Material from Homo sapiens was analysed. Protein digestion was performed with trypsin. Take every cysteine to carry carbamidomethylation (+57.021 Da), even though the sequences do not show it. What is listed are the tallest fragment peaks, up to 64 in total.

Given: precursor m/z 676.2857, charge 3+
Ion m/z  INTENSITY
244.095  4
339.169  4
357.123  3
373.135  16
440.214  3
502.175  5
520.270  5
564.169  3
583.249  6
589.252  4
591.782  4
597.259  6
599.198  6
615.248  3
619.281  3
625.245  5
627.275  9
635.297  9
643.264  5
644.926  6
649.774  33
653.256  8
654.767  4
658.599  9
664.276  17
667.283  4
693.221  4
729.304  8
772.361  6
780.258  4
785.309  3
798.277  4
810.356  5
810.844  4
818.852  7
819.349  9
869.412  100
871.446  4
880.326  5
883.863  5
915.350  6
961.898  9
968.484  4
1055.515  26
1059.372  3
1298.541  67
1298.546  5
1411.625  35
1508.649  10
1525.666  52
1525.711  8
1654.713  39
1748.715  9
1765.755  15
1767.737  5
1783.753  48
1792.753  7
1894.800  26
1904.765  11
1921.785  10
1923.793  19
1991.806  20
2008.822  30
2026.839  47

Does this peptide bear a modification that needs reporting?
Yes (phosphorylation on Y7).

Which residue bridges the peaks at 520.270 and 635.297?
It works out to 115.027, which fits aspartate (D) (residue mass 115.027).

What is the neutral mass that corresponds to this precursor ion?
2025.835 Da, found by subtracting 1.00728 from the m/z and multiplying the difference by 3.

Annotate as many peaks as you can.
  244.095 b2
  357.123 internal IY[+79.9663]
  373.135 b3
  502.175 b4
  520.270 y5
  599.198 b5-NH3
  635.297 y6
  649.774 y11^2
  729.304 b6
  772.361 y7
  818.852 y14-H2O^2
  819.349 y14-NH3^2
  869.412 y8
  883.863 y15-NH3^2
  968.484 y9
  1055.515 y10
  1059.372 b8
  1298.541 y11
  1411.625 y12
  1508.649 y13-NH3
  1525.666 y13
  1654.713 y14
  1765.755 y15-H2O
  1783.753 y15
  1894.800 y16-H2O
  2026.839 precursor

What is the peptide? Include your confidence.
NEEENIY[+79.9663]SVPHDSTQGK
Confidence: secure

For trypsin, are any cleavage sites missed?
No, none.